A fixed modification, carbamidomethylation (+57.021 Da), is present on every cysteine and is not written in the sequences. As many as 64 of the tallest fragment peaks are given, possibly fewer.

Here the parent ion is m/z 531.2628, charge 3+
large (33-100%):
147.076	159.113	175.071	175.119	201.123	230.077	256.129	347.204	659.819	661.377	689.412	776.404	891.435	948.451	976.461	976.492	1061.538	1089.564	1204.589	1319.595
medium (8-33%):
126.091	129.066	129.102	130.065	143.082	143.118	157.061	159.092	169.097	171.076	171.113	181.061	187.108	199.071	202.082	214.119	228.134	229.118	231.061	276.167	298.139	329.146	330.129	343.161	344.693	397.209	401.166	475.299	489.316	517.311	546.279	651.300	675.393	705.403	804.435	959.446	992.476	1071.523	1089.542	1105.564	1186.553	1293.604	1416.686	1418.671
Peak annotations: -
Peptide matches: not identified
Neutral mass: 1590.767 Da

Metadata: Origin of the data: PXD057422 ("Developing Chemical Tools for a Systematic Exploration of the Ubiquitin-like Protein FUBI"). Species of origin: Homo sapiens. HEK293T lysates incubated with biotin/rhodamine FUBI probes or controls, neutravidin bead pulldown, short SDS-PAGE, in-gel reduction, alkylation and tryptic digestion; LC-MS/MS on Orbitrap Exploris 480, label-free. Sample details: strain: HEK293T; material: cell lysate pulldown; extract: neutravidin affinity pulldown. Digest: trypsin. MS instrument: Orbitrap Exploris 480. Peaks come from MaxQuant's processed lists, in which most multiply charged fragments are given as 1+.